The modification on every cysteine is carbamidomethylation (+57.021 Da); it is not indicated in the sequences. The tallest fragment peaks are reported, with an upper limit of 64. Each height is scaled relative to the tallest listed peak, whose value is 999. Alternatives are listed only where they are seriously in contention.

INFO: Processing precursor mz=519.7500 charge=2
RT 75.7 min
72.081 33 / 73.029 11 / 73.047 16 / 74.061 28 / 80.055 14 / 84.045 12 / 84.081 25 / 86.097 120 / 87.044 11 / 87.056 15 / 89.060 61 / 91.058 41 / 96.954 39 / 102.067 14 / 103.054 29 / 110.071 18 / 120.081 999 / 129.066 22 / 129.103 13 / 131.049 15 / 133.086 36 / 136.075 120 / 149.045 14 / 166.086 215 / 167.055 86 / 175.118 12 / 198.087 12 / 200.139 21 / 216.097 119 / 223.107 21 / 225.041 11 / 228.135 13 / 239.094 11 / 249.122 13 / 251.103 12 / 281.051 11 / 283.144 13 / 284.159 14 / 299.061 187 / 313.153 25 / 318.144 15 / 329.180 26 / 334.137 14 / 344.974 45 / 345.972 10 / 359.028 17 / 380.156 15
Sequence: TNIFSYFF
Assignment confidence: 0.85
Other possibilities: n/a
Modifications: none | Molecular formula: C53H67N9O13 | Precursor mass error: -0.4 ppm | Matched intensity: 66%
Explained peaks:
74.061: a1
86.097: immonium L/I
87.056: immonium N
120.081: immonium F
136.075: immonium Y
166.086: y1
198.087: b2-H2O
200.139: int. NI-CO
216.097: b2
223.107: int. SY-CO
228.135: int. NI
251.103: int. SY
313.153: y2
329.180: b3

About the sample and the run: The peptides come from proteins digested with trypsin. Spectra were acquired by HCD fragmentation.